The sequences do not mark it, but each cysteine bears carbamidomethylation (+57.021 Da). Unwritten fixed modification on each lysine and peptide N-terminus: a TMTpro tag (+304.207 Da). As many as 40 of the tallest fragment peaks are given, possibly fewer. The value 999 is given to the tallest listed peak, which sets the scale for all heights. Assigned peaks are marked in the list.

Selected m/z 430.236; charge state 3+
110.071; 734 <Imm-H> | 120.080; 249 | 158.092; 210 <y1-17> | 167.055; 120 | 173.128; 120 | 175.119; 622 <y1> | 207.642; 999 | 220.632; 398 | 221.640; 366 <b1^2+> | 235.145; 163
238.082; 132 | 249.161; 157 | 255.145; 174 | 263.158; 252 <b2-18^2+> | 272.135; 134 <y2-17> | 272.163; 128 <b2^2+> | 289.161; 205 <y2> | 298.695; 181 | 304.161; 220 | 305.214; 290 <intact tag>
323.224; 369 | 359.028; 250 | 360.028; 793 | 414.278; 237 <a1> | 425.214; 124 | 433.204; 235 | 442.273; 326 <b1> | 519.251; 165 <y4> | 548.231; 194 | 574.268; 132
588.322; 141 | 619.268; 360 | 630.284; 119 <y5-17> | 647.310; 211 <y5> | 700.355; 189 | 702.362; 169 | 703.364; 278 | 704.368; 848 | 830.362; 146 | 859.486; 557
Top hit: HTVQTENR [99%]
PTMs: only the fixed ones | Molecular formula: C47[13C]7H90N16[15N]2O18 | Backbone bonds with an ion: 6 of 7 | Source protein: DnaJ homolog subfamily B member 9 (Dnajb9, Q9QYI6) | Stretches of unproven order: T5-E6

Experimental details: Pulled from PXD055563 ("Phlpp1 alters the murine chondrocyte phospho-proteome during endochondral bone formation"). Taxonomy: Mus musculus. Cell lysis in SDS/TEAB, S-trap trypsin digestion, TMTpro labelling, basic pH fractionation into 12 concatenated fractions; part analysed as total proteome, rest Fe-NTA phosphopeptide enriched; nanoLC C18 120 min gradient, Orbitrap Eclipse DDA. Sample details: material: chondrocytes; extract: total protein (unenriched); fraction: 05. Digestion enzyme: trypsin.